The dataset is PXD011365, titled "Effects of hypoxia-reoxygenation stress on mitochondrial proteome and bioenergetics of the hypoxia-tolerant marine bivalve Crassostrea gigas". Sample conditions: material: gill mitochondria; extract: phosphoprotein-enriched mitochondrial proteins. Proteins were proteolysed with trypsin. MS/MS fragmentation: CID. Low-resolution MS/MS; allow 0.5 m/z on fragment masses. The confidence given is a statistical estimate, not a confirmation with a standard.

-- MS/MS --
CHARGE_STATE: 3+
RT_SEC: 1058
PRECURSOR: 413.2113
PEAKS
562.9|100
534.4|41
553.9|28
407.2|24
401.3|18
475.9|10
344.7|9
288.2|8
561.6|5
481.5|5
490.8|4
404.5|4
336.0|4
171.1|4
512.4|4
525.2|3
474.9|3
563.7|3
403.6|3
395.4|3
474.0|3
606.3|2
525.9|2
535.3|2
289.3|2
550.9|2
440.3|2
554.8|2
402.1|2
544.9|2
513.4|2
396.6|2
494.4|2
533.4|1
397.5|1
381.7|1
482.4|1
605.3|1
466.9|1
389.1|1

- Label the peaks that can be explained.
  490.8 y8^2, 534.4 y9^2 +S, 562.9 y10^2 +G, 171.1 b2 +IG, 553.9 y10-H2O^2, 407.2 prec-H2O^3

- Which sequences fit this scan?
  1. IGSTSISEC[+57.0215]KR (secure)

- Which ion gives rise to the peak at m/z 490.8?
  Peak at m/z 490.8, assigned y8^2: the last 8 residues (TSISECKR), charge 2+.

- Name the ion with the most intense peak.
  The annotation at m/z 562.9 is y10^2, which stands for the last 10 residues (GSTSISECKR), charge 2+.

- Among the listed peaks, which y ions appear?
  y8, y9 and y10.

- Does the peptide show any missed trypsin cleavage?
  Cleavage was missed after K10, for a total of 1.